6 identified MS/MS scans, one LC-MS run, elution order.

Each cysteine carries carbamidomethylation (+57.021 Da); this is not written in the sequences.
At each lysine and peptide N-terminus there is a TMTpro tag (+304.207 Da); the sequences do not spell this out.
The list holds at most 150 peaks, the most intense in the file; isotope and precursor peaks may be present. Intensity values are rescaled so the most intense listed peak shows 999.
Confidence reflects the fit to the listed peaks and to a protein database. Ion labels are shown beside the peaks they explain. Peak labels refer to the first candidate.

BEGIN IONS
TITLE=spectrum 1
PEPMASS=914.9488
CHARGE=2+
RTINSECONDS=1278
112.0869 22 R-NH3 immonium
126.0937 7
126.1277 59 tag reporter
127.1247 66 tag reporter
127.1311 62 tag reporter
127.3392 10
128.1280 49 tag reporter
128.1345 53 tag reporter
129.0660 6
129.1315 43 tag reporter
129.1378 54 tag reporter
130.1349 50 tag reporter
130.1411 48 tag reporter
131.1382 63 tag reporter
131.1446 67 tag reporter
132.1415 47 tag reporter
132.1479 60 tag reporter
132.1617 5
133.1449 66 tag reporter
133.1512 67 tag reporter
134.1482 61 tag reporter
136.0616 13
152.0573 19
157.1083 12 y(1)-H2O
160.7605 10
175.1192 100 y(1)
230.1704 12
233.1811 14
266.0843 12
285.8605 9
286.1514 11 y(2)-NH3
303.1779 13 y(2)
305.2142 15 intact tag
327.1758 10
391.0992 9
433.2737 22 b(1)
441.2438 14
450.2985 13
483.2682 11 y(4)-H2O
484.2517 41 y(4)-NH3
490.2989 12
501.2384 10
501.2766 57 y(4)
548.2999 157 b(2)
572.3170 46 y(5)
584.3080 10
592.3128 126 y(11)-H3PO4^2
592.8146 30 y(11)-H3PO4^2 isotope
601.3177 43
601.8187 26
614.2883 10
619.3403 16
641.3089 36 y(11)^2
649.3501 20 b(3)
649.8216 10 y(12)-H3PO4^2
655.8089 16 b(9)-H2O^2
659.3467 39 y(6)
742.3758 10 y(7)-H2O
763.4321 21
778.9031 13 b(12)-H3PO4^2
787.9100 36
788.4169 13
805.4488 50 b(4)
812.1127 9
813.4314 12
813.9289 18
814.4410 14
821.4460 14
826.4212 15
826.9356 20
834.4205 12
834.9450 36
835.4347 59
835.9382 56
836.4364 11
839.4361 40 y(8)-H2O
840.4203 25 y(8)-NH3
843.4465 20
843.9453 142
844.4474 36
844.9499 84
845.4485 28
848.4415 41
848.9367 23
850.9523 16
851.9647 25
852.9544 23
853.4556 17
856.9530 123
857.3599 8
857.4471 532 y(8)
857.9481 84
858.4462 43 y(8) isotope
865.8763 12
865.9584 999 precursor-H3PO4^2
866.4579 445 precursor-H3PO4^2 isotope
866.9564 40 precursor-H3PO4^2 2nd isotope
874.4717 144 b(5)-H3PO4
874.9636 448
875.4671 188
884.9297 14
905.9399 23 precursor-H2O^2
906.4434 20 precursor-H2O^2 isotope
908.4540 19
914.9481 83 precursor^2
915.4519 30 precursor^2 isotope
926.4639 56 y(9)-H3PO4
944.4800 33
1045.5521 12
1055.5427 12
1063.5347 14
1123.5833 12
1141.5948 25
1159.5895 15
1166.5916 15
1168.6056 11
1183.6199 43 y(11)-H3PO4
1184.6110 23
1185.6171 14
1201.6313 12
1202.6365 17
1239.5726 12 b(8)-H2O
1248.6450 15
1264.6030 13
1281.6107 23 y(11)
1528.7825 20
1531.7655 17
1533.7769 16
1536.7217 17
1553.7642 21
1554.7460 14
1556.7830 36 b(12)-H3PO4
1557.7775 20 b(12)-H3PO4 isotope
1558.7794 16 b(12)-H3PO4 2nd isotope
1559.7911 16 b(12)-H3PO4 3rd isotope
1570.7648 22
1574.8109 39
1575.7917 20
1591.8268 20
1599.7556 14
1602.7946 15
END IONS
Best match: QDTRS[+79.9663]PTSAPTQR - 99%
Theoretical neutral mass: 1827.8801 Da; Mass error: +1.6 ppm; Protein: Tensin-2 (TNS2, Q63HR2)

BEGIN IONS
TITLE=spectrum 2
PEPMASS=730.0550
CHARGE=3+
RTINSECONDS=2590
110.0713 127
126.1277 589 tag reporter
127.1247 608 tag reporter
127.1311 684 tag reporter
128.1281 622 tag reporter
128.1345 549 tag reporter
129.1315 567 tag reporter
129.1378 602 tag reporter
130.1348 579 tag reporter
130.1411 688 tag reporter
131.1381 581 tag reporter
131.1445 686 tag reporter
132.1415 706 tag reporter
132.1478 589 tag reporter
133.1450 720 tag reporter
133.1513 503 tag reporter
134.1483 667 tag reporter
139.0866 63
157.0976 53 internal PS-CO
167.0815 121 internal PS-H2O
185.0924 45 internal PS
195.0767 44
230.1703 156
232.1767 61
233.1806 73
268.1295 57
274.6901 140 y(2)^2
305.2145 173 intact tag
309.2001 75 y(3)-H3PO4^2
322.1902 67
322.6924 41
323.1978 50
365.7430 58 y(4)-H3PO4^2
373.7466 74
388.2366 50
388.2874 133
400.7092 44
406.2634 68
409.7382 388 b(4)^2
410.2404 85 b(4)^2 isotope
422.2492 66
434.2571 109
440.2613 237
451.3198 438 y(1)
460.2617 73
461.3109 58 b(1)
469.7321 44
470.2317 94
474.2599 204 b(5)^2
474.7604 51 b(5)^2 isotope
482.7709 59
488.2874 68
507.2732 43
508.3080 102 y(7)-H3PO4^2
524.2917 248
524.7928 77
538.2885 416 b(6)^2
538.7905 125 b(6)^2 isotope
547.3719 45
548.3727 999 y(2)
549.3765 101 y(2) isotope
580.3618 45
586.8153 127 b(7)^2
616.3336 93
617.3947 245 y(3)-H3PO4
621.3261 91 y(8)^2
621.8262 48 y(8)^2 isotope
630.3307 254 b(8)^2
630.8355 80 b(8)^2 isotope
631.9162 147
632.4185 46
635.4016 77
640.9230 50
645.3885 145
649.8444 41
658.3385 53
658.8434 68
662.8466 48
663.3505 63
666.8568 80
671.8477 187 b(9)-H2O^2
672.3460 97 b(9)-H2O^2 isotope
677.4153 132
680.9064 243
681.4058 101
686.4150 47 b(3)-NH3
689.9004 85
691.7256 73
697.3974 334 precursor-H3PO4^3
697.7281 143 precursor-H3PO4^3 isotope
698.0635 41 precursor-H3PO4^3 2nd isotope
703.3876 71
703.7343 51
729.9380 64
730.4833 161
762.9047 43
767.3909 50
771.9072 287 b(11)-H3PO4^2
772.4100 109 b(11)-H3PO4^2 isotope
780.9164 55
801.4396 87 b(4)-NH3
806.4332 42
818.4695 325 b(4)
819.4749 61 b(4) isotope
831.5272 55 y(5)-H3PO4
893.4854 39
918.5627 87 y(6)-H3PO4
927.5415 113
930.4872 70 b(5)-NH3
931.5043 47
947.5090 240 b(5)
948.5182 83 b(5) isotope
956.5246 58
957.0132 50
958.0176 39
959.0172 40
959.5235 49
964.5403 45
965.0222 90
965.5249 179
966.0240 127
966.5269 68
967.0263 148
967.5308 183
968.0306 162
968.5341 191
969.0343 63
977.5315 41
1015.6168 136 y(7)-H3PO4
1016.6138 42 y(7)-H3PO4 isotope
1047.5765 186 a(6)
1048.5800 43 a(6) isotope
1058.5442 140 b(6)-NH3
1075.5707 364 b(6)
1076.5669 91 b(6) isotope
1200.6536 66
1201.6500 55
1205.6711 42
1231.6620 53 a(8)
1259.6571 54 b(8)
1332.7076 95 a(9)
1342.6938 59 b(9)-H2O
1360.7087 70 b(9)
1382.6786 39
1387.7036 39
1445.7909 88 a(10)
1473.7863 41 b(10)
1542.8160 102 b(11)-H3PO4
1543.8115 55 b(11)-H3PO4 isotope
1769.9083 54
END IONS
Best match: RLEDEQPSTLS[+79.9663]PK - 98%
Theoretical neutral mass: 2187.1434 Da; Mass error: -0.1 ppm; Protein: Isoform 2 of Calcium-activated potassium channel subunit alpha-1 (KCNMA1, Q12791-2)

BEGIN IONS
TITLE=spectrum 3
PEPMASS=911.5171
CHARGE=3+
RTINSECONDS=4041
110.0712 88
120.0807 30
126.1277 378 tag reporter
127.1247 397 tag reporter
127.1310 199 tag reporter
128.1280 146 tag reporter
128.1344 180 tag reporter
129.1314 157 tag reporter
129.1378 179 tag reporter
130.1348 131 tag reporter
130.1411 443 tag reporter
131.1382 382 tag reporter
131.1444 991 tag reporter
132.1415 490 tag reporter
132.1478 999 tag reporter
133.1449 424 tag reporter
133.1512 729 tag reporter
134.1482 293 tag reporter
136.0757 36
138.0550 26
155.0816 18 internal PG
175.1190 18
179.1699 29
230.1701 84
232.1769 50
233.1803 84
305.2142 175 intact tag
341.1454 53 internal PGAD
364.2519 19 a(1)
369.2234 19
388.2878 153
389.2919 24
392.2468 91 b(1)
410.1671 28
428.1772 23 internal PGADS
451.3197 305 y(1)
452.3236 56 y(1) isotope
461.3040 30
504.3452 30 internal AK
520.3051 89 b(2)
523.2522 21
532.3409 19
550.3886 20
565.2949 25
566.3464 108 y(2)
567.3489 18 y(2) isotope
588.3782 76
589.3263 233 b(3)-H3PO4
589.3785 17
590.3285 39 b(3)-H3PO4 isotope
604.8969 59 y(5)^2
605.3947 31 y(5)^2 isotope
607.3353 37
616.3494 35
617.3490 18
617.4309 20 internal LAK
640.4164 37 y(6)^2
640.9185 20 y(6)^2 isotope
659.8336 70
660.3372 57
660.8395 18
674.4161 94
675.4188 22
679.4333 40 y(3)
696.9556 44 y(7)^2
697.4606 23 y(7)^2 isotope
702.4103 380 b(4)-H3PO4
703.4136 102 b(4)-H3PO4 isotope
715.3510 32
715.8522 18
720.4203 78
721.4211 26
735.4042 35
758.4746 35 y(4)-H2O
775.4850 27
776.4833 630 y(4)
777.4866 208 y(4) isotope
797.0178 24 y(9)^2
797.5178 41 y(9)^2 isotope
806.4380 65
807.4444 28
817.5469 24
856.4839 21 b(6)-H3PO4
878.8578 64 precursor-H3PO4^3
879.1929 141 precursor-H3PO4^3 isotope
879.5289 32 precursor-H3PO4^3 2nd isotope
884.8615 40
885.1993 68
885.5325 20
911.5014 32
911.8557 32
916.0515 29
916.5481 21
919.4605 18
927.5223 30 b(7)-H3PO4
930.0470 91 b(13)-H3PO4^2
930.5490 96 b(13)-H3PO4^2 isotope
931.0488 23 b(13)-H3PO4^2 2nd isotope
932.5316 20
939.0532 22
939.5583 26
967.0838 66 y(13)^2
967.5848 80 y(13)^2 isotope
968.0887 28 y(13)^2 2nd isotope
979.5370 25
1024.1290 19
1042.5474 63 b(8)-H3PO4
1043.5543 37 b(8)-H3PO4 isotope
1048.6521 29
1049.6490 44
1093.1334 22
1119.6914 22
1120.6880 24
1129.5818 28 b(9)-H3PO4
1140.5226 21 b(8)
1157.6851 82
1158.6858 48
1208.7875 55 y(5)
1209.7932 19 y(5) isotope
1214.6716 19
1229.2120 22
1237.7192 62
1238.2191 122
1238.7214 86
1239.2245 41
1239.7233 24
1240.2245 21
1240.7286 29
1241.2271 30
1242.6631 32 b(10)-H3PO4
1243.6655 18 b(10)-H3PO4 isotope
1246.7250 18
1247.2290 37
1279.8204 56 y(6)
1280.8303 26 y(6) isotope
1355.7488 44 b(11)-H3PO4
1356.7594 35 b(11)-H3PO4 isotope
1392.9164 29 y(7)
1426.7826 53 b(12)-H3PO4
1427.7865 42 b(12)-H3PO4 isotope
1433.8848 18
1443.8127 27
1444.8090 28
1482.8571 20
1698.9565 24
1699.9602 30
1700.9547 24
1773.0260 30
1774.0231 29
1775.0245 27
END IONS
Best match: SQS[+79.9663]LPGADSLLAKPIDK - 99%
Theoretical neutral mass: 2731.5343 Da; Mass error: -1.8 ppm; Protein: Transformation/transcription domain-associated protein (TRRAP, Q9Y4A5)

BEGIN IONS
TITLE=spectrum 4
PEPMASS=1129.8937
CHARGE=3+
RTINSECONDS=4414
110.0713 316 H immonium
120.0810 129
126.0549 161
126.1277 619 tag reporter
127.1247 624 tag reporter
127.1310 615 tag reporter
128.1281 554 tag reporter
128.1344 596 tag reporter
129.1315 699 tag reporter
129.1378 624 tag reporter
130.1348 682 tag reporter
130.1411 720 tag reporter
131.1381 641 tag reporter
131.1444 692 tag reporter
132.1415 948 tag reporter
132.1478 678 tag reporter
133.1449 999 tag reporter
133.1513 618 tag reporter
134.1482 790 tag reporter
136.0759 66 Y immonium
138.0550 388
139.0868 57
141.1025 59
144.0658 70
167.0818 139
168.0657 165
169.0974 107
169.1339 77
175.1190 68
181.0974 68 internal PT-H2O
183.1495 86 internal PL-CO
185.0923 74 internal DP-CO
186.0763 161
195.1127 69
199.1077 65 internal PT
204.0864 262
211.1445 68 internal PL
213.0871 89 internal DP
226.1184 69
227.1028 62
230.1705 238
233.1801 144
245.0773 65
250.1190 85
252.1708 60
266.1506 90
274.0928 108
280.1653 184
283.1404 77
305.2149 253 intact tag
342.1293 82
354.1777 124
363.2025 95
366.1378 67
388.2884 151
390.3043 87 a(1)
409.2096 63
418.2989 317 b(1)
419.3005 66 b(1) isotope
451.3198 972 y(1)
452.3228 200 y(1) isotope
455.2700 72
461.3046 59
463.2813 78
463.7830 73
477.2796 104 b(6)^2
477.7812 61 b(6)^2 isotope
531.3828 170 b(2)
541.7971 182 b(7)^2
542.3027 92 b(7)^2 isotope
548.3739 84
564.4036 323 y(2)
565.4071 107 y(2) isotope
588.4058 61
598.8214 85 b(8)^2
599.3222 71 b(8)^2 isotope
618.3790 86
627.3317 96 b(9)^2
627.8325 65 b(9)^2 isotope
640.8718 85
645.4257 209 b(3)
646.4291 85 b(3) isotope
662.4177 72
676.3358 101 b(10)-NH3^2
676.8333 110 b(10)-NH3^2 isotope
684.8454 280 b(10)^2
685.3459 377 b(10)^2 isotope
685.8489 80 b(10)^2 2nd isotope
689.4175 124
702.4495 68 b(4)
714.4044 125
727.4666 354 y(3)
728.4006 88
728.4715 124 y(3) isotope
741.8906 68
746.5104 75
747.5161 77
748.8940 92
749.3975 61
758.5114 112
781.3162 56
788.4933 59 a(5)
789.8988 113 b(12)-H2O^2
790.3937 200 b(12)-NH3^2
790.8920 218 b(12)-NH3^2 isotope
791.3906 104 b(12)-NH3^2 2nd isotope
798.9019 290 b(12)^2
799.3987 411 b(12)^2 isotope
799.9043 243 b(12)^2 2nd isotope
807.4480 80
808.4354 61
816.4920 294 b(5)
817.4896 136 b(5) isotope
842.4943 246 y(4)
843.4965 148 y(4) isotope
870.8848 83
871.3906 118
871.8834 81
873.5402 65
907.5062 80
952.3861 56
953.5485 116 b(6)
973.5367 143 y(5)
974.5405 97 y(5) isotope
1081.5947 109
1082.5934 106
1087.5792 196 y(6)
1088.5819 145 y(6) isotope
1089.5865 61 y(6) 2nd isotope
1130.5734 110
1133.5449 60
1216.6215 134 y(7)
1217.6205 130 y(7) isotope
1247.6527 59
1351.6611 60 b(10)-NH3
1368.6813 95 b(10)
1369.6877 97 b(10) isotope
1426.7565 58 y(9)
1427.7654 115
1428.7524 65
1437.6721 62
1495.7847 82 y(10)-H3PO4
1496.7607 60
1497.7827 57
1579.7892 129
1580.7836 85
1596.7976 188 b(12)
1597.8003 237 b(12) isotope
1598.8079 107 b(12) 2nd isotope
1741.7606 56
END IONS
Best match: LLNGNHENGDLDPTS[+79.9663]PLENMDYIK - 85%
Theoretical neutral mass: 3386.6351 Da; Mass error: +7.1 ppm; Protein: Activating transcription factor 7-interacting protein 1 (ATF7IP, Q6VMQ6)

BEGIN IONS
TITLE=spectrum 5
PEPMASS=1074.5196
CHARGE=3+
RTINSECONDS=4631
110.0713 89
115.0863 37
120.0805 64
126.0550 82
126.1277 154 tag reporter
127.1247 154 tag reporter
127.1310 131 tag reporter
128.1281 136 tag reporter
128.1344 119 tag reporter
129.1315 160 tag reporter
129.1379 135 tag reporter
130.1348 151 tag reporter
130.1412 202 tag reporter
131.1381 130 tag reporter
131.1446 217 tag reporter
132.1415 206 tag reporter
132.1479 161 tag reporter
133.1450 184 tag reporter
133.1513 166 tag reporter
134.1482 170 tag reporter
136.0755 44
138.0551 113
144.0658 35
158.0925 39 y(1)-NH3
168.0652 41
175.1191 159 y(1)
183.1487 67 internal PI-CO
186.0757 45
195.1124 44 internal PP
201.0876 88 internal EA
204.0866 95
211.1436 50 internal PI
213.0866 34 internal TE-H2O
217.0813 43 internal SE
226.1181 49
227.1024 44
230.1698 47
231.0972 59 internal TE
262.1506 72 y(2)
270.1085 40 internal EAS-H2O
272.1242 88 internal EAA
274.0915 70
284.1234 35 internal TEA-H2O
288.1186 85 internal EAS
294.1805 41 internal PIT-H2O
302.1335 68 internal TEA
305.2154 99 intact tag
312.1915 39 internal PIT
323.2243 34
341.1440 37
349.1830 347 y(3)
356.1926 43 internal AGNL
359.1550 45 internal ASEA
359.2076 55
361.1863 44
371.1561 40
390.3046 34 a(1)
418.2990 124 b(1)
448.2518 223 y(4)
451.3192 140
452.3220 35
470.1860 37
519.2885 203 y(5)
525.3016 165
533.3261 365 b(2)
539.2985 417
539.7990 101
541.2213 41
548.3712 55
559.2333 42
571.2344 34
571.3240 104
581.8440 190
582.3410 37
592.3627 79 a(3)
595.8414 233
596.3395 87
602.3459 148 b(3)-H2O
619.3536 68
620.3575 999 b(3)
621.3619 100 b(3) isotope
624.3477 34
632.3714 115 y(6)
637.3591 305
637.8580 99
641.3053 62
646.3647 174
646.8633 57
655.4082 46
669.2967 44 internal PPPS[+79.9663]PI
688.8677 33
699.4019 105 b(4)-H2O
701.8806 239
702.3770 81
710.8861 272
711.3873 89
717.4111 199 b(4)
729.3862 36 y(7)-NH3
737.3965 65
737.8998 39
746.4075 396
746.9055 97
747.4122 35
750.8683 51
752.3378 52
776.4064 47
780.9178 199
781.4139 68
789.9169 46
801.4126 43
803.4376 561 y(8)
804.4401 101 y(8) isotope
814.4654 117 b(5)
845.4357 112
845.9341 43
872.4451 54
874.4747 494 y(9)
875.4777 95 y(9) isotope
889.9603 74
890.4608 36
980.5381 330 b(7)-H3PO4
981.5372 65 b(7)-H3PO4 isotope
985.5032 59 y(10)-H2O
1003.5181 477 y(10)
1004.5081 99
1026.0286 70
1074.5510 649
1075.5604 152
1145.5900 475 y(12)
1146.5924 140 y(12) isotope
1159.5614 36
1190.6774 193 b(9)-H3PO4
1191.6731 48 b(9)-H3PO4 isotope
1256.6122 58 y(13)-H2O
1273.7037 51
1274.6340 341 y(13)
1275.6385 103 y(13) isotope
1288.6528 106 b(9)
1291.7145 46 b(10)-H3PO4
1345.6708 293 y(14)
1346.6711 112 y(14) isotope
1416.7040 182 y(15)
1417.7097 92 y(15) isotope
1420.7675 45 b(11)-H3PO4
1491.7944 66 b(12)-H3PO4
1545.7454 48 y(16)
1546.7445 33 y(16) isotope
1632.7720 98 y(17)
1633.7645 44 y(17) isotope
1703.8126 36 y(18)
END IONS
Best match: LDSPPPS[+79.9663]PITEASEAAEAAEAGNLAVSSR - 99%
Theoretical neutral mass: 3220.5461 Da; Mass error: -2.8 ppm; Protein: 182 kDa tankyrase-1-binding protein (TNKS1BP1, Q9C0C2)

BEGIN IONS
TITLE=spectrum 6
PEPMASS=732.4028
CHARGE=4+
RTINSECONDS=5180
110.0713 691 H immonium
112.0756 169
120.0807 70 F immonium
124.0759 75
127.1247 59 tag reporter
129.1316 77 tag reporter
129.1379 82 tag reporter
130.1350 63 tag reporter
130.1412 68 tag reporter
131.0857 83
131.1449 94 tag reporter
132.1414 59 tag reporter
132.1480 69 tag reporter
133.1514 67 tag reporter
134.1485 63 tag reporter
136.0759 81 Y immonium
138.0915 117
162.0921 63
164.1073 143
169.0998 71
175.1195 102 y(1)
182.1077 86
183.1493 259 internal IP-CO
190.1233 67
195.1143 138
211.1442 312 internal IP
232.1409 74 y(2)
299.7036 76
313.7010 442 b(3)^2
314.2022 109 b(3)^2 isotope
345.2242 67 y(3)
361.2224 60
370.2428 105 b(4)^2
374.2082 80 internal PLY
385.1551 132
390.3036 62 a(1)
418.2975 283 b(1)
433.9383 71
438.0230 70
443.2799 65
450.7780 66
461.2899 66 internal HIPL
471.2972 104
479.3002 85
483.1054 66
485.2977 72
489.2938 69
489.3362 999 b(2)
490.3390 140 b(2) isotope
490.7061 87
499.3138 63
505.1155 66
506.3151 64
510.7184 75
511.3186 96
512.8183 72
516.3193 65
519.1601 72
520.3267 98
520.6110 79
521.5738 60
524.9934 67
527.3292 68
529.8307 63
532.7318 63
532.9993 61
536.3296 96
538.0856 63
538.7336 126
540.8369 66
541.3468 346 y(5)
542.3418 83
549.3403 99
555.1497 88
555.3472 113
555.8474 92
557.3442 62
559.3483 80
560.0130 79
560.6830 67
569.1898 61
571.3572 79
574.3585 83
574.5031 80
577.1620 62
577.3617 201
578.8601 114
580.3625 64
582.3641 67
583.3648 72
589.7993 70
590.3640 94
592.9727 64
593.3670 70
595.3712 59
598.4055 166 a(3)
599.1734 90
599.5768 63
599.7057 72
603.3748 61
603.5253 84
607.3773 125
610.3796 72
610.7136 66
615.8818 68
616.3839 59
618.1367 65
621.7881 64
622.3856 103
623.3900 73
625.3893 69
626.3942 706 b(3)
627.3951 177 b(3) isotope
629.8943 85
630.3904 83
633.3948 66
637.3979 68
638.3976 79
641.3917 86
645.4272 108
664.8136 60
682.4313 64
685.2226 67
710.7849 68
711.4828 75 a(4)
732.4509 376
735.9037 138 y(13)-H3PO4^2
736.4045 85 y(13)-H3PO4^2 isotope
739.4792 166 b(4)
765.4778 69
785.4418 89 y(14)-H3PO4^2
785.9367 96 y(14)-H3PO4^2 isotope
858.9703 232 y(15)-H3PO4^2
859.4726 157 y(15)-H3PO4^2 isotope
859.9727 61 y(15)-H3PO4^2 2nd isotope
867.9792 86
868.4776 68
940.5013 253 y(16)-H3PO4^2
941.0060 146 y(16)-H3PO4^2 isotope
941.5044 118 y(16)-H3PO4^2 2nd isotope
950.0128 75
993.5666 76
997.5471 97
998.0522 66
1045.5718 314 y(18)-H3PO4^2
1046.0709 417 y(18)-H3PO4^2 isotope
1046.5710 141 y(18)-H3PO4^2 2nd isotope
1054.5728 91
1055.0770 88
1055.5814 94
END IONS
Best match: IAHIPLYFVNAQFPRFS[+79.9663]PVLGR - 99%
Theoretical neutral mass: 2925.5743 Da; Mass error: +2.6 ppm; Protein: Aladin (AAAS, Q9NRG9)

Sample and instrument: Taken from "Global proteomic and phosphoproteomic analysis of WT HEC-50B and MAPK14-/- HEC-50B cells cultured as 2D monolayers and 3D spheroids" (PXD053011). The sample was obtained from Homo sapiens. The sample: strain: HEC-50B; material: cells; time: 12 days culture; extract: phosphopeptides (Fe-NTA enrichment); mixed conditions: wild type and MAPK14 knockout, 2D monolayer and 3D spheroid; fraction: 4. Proteins were cut into peptides with trypsin. Mass spectrometer: Orbitrap Exploris 480. Fragmentation method: HCD.